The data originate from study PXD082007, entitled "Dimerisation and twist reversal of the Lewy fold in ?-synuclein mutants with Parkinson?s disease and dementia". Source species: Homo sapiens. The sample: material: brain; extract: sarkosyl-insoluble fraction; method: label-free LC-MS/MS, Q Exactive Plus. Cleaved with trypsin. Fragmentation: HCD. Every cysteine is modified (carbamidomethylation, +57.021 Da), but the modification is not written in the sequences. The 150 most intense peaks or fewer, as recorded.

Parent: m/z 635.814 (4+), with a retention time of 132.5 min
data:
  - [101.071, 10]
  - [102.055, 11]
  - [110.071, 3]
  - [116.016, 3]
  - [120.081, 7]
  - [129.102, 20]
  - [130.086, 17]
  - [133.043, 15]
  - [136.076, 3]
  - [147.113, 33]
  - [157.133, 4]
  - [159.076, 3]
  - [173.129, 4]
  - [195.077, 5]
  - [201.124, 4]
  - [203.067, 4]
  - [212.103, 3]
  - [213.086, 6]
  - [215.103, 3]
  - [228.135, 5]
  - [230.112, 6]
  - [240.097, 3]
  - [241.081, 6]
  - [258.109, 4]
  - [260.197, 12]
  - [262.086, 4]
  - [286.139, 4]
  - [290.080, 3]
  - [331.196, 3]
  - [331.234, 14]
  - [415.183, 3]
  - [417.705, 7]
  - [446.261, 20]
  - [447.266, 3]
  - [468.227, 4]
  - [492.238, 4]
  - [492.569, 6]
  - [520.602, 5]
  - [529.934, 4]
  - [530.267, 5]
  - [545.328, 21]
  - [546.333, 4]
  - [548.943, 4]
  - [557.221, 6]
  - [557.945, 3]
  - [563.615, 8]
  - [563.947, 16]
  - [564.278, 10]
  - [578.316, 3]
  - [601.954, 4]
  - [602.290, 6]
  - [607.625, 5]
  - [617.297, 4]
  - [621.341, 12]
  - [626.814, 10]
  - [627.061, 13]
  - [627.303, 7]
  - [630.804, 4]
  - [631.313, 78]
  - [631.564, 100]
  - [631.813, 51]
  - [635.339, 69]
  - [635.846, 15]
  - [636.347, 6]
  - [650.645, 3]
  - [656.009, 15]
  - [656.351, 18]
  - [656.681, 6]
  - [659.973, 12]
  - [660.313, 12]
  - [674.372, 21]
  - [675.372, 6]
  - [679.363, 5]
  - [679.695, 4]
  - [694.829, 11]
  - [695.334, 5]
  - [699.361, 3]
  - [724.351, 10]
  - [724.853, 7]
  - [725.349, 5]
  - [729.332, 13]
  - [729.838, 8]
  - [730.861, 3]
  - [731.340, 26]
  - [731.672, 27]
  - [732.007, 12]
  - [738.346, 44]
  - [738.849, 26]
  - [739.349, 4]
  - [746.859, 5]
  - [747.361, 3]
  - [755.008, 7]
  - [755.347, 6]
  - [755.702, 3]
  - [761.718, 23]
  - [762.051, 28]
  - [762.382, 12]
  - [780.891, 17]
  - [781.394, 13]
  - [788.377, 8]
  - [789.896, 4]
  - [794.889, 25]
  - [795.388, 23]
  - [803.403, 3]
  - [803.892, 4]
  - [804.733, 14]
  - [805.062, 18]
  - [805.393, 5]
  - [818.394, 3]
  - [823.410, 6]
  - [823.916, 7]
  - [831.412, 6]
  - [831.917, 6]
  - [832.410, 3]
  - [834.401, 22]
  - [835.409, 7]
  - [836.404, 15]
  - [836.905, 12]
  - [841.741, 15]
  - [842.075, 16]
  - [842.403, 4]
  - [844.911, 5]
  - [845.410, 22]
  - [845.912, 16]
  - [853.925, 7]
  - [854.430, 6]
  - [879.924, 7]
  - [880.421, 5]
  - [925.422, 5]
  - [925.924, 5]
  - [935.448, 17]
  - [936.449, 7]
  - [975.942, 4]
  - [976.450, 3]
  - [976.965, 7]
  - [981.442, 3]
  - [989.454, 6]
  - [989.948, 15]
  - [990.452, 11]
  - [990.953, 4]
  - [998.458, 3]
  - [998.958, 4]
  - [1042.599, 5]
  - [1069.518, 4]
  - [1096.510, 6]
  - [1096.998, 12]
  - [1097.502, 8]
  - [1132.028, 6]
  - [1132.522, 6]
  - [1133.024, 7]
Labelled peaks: 147.113 = y(1)+ +K | 260.197 = y(2)+ +L | 331.234 = y(3)+ +A | 446.261 = y(4)+ +D | 545.328 = y(5)+ +V | 674.372 = y(6)+ +E | 834.401 = y(7)+ +C | 417.705 = y(7)++ | 935.448 = y(8)+ +T | 468.227 = y(8)++ | 656.009 = y(16)+++ | 761.718 = y(19)+++ +STE | 804.733 = y(20)+++ +E | 258.109 = b(2)+ +QE | 746.859 = b(12)++ | 803.403 = b(13)++ +L | 853.925 = b(14)++ +T | 998.458 = b(16)++ +CE | 129.102 = y(1)-H2O+ | 130.086 = y(1)-NH3+ | 240.097 = b(2)-H2O+ | 241.081 = b(2)-NH3+ | 557.221 = b(5)-H2O+ | 630.804 = b(10)-NH3++ | 694.829 = b(11)-NH3++ | 738.346 = b(12)-NH3++ | 794.889 = b(13)-NH3++ | 845.410 = b(14)-NH3++ | 925.422 = b(15)-NH3++ | 989.454 = b(16)-H2O++ | 989.948 = b(16)-NH3++ | 1096.510 = b(18)-H2O++ | 1096.998 = b(18)-NH3++ | 1132.028 = b(19)-H2O++ | 101.071 = a(1)+ | 230.112 = a(2)+ | 631.313 = parent-H2O++++ | 631.564 = parent-NH3++++ | 173.129 = internal SL-CO | 201.124 = internal SL | 215.103 = internal VD | 228.135 = internal QV | 262.086 = internal TC | 286.139 = internal VDA | 290.080 = internal CE | 415.183 = internal EVDA | 102.055 = Imm-E | 133.043 = Imm-C(cam) | 136.076 = Imm-Y | 447.266 = y(4)+ 13C | 546.333 = y(5)+ 13C | 631.813 = parent-NH3++++ 13C | 675.372 = y(6)+ 13C | 695.334 = b(11)-NH3++ 13C | 738.849 = b(12)-NH3++ 13C | 739.349 = b(12)-NH3++ 13C2 | 747.361 = b(12)++ 13C | 762.051 = y(19)+++ 13C | 762.382 = y(19)+++ 13C2 | 795.388 = b(13)-NH3++ 13C | 805.062 = y(20)+++ 13C | 805.393 = y(20)+++ 13C2 | 835.409 = y(7)+ 13C | 845.912 = b(14)-NH3++ 13C | 854.430 = b(14)++ 13C | 925.924 = b(15)-NH3++ 13C | 936.449 = y(8)+ 13C | 990.452 = b(16)-NH3++ 13C | 990.953 = b(16)-NH3++ 13C2 | 998.958 = b(16)++ 13C | 1097.502 = b(18)-NH3++ 13C | 1132.522 = b(19)-H2O++ 13C | 1133.024 = b(19)-H2O++ 13C2
Best match: QESTEYRRQVQSLTCEVDALK [very high]
Formula: C105H174N32O39S | Bond coverage: 12 of 20 | Protein: Vimentin (VIM, P08670) | Species: Homo sapiens